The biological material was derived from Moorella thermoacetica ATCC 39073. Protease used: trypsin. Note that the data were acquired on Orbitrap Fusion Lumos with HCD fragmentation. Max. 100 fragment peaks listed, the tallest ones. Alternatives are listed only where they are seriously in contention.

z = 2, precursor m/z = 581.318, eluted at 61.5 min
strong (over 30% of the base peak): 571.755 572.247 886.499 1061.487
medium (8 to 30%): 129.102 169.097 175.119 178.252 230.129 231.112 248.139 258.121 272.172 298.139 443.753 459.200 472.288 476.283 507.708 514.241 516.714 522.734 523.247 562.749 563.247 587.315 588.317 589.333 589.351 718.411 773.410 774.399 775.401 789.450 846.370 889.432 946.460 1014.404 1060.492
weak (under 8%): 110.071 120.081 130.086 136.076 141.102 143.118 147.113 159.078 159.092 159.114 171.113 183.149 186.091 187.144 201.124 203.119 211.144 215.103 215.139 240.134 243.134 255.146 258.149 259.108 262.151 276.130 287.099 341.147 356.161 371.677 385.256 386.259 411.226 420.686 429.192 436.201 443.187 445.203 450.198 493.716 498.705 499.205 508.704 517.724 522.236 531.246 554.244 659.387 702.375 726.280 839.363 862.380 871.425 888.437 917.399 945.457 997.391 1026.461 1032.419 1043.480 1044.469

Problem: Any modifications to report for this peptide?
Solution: No modification to report.

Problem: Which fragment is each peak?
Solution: F immonium at 120.081 | y1 at 175.119 | a2 at 248.139 | b2-18 at 258.121 | b2-17 at 259.108 | y2 at 262.151 | int PAE at 298.139 | b3-17 at 356.161 | int PAEI at 411.226 | y8^2+ at 443.753 | y4 at 476.283 | y6 at 718.411 | y7 at 789.450 | y8 at 886.499

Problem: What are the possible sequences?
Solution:
1. QFPAEITISR (confidence 0.99)

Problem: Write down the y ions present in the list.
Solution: y1, y2, y4, y6, y7 and y8.